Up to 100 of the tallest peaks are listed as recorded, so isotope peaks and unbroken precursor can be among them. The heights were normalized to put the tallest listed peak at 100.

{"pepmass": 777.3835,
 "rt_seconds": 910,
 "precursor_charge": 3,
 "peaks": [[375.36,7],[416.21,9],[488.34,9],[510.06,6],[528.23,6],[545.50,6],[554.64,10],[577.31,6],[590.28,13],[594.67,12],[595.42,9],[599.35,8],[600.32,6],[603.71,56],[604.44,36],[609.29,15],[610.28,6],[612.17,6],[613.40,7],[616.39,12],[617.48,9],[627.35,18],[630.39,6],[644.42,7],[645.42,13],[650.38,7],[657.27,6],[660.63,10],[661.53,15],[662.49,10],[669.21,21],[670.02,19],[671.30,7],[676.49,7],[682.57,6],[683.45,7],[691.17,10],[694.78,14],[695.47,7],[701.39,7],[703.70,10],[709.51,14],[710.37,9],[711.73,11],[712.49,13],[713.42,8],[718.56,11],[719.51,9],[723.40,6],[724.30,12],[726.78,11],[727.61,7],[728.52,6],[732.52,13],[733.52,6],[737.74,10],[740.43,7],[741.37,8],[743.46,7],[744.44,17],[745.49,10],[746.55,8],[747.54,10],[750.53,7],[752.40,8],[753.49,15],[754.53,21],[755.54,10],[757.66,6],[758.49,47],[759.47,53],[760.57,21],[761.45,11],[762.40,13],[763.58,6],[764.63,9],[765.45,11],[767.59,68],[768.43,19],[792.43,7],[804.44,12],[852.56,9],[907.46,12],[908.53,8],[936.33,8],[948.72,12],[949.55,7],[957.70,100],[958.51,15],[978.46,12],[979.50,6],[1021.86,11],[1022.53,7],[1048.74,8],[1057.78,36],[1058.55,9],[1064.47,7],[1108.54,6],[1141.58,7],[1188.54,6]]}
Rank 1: SQAEPLSGNKEPLADTSSNQQK with an M+1 precursor (0.90)
Modifications: none | Elemental formula: C95H157N29O39 | Intensity explained: 25% | Bonds covered: 11 of 21 | Neutral mass: 2329.129 Da (M+1 peak)
Matched peaks: [(604.44, "y5"), (691.17, "y6"), (792.43, "y7"), (907.46, "y8"), (978.46, "y9"), (1188.54, "y11"), (594.67, "y11 2+"), (723.40, "y13 2+"), (852.56, "y16 2+"), (957.70, "y18 2+"), (1021.86, "y19 2+"), (1057.78, "y20 2+"), (416.21, "b4"), (1141.58, "b11"), (676.49, "b13 2+"), (609.29, "b6-NH3"), (752.40, "b8-H2O"), (610.28, "b6-NH3 isotope"), (908.53, "y8 isotope"), (979.50, "y9 isotope")]

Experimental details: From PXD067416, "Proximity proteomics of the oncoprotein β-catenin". The sample was sourced from Homo sapiens. Recorded for this sample: strain: HEK293T; material: cells, streptavidin pull-down of biotinylated proteins; treatment: biotin; dose: 50 µM biotin; time: 18 h biotin labelling; medium: DMEM with 10% fetal bovine serum. The protein sample was treated with trypsin for digestion. Run on LTQ Orbitrap Velos, fragmented with CID. Expect fragment mass errors of up to 0.5 m/z.